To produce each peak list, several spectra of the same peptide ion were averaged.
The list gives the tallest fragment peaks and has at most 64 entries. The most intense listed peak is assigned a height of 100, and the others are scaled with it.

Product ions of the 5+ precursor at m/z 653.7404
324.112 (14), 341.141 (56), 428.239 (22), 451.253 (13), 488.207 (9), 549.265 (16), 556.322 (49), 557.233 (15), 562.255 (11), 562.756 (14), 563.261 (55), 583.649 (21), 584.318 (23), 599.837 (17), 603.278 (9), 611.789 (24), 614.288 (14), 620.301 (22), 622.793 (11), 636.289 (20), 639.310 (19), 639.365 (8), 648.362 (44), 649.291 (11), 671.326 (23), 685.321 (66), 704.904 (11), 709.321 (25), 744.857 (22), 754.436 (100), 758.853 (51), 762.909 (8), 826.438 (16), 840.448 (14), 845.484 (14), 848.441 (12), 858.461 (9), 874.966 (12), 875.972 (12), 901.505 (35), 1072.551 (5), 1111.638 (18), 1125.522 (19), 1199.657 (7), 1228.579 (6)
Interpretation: AGHYQKPEDVPFFPQDLPSPLFPTKPSPK, very likely
Chemical formula: C155H226N36O42
Bond coverage: 13 of 28
Annotation: int PQD at 341.141, y4 at 428.239, y8^2+ at 451.253, int FPQD at 488.207, y10^2+ at 556.322, b5 at 557.233, b10^2+ at 563.261, y16^3+ at 583.649, y11^2+ at 599.837, b11-NH3^2+ at 603.278, b11^2+ at 611.789, y6-H2O at 639.365, y12^2+ at 648.362, b6 at 685.321, y13^2+ at 704.904, y7 at 754.436, b13^2+ at 758.853, y15^2+ at 826.438, y16^2+ at 874.966, y8 at 901.505, y10 at 1111.638, b10 at 1125.522

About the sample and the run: The analysed material came from Zea mays. Dissociation method: CID.